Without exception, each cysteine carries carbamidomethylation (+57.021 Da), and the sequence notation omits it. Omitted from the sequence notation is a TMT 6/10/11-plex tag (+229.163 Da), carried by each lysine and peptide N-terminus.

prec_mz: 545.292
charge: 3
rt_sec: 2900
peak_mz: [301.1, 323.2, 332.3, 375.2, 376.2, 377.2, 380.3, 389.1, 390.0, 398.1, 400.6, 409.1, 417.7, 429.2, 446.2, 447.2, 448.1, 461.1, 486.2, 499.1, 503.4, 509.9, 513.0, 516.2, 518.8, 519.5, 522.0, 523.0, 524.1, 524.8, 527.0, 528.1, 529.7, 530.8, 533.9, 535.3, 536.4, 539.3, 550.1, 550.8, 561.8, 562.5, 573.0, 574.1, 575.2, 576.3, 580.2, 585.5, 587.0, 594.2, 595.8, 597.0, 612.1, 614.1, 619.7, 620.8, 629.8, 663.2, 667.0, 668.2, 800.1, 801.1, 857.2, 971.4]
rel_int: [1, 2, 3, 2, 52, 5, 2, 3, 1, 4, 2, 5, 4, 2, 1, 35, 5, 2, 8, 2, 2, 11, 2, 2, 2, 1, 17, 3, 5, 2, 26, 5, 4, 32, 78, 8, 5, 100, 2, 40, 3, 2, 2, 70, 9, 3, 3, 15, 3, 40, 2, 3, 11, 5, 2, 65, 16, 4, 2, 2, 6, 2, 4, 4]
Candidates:
- CAIPEGNESAK	near certain
Modifications: only the fixed ones
Theoretical neutral mass: 1632.8547 Da
Matched intensity: 80%
Backbone bonds with an ion: 8 of 10
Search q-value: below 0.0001
Protein: Ankyrin-2 (Ank2, Q8C8R3)
Taxon: Mus musculus
Precursor neutral mass: 1632.854 Da
Ion assignments: 376.2 y1 | 377.2 y1 iso1 | 389.1 y5++ | 417.7 y6++ | 447.2 y2 | 448.1 y2 iso1 | 461.1 b2 | 486.2 b7++ | 522.0 y8-NH3++ or y8-H2O++ | 530.8 y8++ | 533.9 y3 | 539.3 precursor-H2O+++ | 550.8 b8++ | 574.1 b3 | 575.2 b3 iso1 | 585.5 b9-H2O++ or b9-NH3++ | 587.0 y9++ | 594.2 b9++ | 620.8 b10-H2O++ | 629.8 b10++ | 663.2 y4 | 857.2 b6 | 971.4 b7

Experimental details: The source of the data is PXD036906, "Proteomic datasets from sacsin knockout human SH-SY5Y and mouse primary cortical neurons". The specimen is from Mus musculus. Protease used: trypsin. MS2 fragmentation method: CID. Fragment tolerance: 0.5 m/z.